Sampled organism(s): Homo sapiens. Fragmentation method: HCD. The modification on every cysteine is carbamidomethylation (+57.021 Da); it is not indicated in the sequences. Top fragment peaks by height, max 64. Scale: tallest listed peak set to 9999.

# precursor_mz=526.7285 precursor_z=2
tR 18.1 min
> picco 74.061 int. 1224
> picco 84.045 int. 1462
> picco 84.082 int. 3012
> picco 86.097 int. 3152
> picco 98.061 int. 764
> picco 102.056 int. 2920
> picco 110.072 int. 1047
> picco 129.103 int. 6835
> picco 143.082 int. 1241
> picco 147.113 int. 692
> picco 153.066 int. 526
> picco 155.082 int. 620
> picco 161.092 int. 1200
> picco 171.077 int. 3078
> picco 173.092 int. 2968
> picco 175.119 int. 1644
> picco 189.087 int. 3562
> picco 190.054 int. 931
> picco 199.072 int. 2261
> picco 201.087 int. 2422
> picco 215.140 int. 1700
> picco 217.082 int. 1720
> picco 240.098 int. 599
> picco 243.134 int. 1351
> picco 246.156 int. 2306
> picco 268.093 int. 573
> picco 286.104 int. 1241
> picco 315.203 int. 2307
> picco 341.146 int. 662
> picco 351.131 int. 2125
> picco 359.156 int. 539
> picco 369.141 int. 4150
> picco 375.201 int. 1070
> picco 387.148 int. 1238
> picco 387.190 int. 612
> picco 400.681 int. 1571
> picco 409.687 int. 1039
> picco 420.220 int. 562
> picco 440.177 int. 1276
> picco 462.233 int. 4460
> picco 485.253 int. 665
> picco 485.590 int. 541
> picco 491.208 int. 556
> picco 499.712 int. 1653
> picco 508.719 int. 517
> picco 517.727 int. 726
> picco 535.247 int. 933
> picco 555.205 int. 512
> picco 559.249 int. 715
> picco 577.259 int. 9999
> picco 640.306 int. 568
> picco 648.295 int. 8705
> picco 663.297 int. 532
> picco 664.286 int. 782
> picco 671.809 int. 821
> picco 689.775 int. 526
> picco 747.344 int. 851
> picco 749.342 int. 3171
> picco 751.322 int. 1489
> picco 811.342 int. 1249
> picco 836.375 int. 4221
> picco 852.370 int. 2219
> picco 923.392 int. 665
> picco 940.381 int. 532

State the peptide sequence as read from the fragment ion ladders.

The precursor ion at m/z 526.7285 carries charge 2+, so its neutral mass is 1051.442 Da.

The y-ion series, read from the C-terminus, with a start of 19.018 (water plus a proton):
y1 175.119: +156.101 = R
y2 246.156: +71.037 = A
y3 375.201: +129.045 = E
y4 462.233: +87.032 = S
y5 577.259: +115.026 = D
y6 648.295: +71.036 = A
y7 749.342: +101.047 = T
y8 836.375: +87.033 = S
Step from the final y ion to the whole peptide (MH+): 216.07 = a gap that may be D + T, or E + S (this step gives no order)

Putting the steps together: <gap 216.07>STADSEAR. This is not a full sequence.

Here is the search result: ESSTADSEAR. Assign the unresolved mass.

The gap of 216.07 is ES, calculated 216.075.
Total: 1051.442 Da calculated, 1051.442 Da from the precursor.

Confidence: confident
Fragment matches:
74.061	immonium T
84.045	immonium E-H2O
102.056	a1
155.082	internal-TA-H2O
173.092	internal-TA
175.119	y1
189.087	a2
199.072	b2-H2O
201.087	internal-EA
217.082	b2
246.156	y2
286.104	b3-H2O
375.201	y3
387.148	b4-H2O
409.687	y8-H2O^2+
462.233	y4
517.727	precursor-H2O^2+
559.249	y5-H2O
577.259	y5
648.295	y6
749.342	y7
836.375	y8